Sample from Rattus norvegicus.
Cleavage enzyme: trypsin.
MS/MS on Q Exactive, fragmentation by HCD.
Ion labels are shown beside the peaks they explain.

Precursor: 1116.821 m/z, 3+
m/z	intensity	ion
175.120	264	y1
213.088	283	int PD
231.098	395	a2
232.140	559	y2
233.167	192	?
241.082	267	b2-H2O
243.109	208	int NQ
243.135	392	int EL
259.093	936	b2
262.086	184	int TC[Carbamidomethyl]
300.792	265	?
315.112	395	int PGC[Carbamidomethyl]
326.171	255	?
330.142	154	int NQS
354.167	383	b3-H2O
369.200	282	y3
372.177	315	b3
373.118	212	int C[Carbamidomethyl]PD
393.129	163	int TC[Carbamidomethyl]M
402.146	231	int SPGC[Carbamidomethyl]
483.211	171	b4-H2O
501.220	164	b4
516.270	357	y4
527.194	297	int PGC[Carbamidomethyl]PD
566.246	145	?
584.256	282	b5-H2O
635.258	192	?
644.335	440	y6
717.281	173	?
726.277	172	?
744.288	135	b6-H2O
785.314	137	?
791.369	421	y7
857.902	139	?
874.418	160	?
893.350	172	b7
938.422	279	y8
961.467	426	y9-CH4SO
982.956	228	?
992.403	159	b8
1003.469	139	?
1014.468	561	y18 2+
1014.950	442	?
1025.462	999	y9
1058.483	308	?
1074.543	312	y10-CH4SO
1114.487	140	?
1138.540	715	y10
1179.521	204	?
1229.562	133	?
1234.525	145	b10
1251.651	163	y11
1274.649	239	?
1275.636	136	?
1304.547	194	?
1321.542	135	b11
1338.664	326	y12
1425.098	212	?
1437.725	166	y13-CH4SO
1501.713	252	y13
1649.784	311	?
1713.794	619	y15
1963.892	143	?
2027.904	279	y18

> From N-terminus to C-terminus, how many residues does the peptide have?
29 amino acid residues.

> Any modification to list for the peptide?
The answer is yes: carbamidomethylation on C6, carbamidomethylation on C14 and oxidation on M23.

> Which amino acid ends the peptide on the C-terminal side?
Arginine, i.e. R.

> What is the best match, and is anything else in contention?
EELETC[Carbamidomethyl]MVNQSPGC[Carbamidomethyl]PDYSILSFM[Oxidation]GAFHGR - 0.99

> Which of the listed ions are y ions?
y1, y2, y3, y4, y6, y7, y8, y9, y10, y11, y12, y13, y15 and y18.